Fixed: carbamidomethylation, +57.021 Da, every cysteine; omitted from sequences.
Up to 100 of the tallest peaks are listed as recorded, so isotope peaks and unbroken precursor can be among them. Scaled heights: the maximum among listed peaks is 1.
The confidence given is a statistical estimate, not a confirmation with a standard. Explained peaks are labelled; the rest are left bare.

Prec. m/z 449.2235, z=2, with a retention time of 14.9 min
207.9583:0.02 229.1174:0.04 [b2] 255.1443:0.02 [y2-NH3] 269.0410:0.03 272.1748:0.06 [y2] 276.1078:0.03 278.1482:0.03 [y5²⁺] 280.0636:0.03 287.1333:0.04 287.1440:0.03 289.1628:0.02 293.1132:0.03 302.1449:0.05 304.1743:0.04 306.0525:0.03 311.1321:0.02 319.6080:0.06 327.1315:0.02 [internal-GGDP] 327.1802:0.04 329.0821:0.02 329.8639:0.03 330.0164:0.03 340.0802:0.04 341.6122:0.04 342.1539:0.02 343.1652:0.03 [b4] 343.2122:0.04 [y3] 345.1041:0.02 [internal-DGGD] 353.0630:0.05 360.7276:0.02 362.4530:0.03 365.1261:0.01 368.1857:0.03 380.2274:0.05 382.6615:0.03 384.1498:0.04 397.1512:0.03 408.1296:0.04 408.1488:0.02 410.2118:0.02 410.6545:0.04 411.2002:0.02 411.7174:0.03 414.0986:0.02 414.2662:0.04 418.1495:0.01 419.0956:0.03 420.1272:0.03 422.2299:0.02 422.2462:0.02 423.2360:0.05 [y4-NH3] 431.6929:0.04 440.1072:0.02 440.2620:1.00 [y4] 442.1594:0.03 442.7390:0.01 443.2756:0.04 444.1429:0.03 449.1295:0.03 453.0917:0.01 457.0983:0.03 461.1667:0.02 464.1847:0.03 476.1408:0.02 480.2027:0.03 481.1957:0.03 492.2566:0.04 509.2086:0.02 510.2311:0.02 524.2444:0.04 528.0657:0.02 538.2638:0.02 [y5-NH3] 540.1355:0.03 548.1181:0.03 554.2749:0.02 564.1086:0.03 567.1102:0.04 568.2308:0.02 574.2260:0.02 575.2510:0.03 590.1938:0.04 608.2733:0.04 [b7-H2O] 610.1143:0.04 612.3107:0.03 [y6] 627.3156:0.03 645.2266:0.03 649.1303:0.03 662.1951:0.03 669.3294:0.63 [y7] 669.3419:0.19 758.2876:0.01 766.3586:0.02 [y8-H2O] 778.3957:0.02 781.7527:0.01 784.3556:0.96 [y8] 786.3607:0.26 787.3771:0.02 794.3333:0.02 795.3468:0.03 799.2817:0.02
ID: IDGGDPAPR
Estimated probability: 99%
Modified residues: none; Formula: C37H60N12O14; Monoisotopic mass: 896.4352 Da; Share of listed intensity explained: 52%; Backbone bonds with an ion: 7 of 8; Protein: Uncharacterized protein (CCNA_01480, A0A0H3C815); Protein positions: 84-92; Species: Caulobacter vibrioides; Order not shown by the fragments: P8-R9

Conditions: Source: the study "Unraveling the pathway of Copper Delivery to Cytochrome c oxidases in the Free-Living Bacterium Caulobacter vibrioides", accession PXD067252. The sample comes from Caulobacter vibrioides NA1000. Sample conditions: strain: NA1000; material: whole cells. The digest was prepared with trypsin. Data were collected on timsTOF Pro.